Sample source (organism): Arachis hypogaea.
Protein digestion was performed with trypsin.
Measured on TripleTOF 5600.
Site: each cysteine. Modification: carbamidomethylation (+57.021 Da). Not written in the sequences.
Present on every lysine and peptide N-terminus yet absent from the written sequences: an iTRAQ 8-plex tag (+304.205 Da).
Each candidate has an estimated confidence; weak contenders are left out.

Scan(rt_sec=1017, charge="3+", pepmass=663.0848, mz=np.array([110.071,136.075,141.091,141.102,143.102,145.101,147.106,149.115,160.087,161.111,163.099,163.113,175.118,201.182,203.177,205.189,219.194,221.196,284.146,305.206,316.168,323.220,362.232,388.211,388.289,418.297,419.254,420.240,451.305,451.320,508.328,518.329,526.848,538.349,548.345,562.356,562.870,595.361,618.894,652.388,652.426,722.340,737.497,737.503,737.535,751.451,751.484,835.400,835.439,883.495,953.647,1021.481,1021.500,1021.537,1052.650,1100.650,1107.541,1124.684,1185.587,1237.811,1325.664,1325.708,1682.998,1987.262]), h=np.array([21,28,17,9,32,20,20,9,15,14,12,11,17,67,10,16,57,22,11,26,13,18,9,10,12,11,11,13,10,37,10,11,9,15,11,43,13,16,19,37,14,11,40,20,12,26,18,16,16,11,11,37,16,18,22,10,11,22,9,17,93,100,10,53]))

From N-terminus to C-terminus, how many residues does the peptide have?
Residues: 11.

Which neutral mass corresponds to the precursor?
Applying (m/z − 1.00728) × 3 yields 1986.233 Da.

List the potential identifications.
KPFAAIVGGSK (near certain, 99%)

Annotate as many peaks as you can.
b5(2+)	562.356
y1	451.320
y4	652.388
y5	751.451
b4	1052.650
b1	737.503
b6(2+)	618.894
y3	595.361
y2	538.349
b4-17(2+)	518.329
a3	953.647
b4(2+)	526.848